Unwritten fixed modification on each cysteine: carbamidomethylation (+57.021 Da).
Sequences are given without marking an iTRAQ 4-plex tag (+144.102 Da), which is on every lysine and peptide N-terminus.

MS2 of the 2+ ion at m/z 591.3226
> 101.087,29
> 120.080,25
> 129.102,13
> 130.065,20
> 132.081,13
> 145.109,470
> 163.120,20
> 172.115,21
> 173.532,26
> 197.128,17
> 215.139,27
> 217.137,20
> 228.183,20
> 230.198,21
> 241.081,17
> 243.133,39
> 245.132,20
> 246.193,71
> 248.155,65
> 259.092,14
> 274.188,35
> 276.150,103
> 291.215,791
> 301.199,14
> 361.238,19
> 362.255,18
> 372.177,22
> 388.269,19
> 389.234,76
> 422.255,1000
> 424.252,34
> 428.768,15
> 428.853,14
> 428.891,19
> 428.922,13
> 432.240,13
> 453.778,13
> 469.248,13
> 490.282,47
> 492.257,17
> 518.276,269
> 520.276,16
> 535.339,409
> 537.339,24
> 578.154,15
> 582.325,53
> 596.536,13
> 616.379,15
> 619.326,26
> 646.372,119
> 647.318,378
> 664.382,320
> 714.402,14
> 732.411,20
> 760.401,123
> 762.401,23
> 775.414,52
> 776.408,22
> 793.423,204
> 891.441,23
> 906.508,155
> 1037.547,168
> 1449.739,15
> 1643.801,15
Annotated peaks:
  291.215 y1 +K
  422.255 y2 +M
  535.339 y3 +I
  664.382 y4 +E
  793.423 y5 +E
  906.508 y6 +L
  276.150 b1 +M
  389.234 b2 +L
  518.276 b3 +E
  647.318 b4 +E
  760.401 b5 +I
  891.441 b6 +M
  274.188 y1-NH3
  646.372 y4-H2O
  775.414 y5-H2O
  248.155 a1
  361.238 a2
  490.282 a3
  619.326 a4
  732.411 a5
  582.325 p-H2O^2+
  215.139 internal LE-CO
  217.137 internal IM-CO
  241.081 internal EE-H2O
  243.133 internal LE
  245.132 internal IM
  259.092 internal EE
  372.177 internal LEE
  145.109 tag ion
Assignment: MLEEIMK (high, 90%)
Calculated monoisotopic mass: 1180.6439 Da | Precursor mass error: -11.2 ppm | Backbone bonds with an ion: 6 of 6 | Protein: Fibrinogen gamma chain (FGG, P02679) | Location: 115-121 | Observed mass: 1180.631 Da

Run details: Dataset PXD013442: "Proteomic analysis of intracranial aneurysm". Sampled organism(s): Homo sapiens. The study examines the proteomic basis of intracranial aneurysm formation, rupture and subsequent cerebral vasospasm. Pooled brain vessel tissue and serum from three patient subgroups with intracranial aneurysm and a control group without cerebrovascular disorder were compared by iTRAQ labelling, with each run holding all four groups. Digestion protease: trypsin. Fragmentation: HCD; instrument: LTQ Orbitrap.